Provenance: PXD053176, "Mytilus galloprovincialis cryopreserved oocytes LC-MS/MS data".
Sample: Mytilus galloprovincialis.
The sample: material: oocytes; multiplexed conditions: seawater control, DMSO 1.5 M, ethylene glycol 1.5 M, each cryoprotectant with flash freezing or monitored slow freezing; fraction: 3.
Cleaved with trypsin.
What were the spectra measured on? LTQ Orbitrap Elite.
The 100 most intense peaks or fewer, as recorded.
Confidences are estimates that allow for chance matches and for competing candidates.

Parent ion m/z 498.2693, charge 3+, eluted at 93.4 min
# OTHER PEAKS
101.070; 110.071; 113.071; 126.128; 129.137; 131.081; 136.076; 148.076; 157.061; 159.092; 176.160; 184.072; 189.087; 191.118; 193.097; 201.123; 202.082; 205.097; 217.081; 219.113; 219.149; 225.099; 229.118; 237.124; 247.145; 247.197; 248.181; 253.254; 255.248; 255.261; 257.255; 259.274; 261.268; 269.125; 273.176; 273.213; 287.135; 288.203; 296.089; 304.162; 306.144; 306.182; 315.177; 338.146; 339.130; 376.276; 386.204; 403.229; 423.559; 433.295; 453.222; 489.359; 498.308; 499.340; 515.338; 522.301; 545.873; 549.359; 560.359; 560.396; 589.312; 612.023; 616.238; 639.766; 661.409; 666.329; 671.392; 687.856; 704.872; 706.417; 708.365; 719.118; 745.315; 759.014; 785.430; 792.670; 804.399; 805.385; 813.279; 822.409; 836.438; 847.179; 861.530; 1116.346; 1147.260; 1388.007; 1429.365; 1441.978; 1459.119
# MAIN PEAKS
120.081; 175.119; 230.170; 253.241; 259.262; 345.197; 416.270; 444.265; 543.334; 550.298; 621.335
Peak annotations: 444.265 -> b(2); 345.197 -> b(1); 543.334 -> b(3); 550.298 -> y(4); 230.170 -> cleaved tag; 416.270 -> a(2); 120.081 -> immonium F; 175.119 -> y(1); 621.335 -> y(5); 403.229 -> y(3); 671.392 -> b(4); 126.128 -> tag reporter; 129.137 -> tag reporter; 822.409 -> y(7); 515.338 -> a(3); 304.162 -> y(2); 219.149 -> FV-CO internal; 101.070 -> immonium Q; 287.135 -> y(2)-NH3; 708.365 -> y(6); 191.118 -> AF-CO internal; 386.204 -> y(3)-NH3; 804.399 -> y(7)-H2O; 306.144 -> SAF internal; 219.113 -> AF internal; 201.123 -> VE-CO internal; 785.430 -> b(5); 805.385 -> y(7)-NH3; 202.082 -> NS internal; 184.072 -> NS-H2O internal; 229.118 -> VE internal; 247.145 -> FV internal
Best match: [TMT6plex]-DVVQNSAFVER
Posterior probability: 0.99
Formula: C62[13C]4H106N17[15N]O21; Calculated monoisotopic mass: 1491.7884 Da; Explained intensity: 60%; Observed mass: 1491.786 Da; Residues the ladder does not order: none